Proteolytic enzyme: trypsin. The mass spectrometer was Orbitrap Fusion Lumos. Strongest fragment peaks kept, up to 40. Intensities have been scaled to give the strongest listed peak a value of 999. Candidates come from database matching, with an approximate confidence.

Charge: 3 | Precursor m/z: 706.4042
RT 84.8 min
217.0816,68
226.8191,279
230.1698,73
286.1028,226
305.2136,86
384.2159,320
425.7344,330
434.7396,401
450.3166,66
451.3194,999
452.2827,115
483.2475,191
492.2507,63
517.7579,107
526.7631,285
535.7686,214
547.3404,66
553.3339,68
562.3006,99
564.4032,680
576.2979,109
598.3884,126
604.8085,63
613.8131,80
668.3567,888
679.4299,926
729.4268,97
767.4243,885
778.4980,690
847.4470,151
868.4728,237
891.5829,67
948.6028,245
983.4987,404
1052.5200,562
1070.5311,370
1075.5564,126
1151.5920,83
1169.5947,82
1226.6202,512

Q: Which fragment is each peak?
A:
y1 +K[+304.2071]: 451.3194
y2 +L: 564.4032
y3 +D: 679.4299
y4 +V: 778.4980
y5 +I: 891.5829
y6 +G: 948.6028
b1 +[+304.2071]-F: 452.2827
b2 +T: 553.3339
b3 +D: 668.3567
b4 +V: 767.4243
b5 +T: 868.4728
b6 +D: 983.4987
b7 +S: 1070.5311
b8 +V: 1169.5947
b9 +G: 1226.6202
b7-18: 1052.5200
b8-18: 1151.5920
internal-TD: 217.0816
whole tag: 305.2136

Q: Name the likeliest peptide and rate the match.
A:
1. [+304.2071]-FTDVTDSVGIVDLK[+304.2071] | near certain, 99%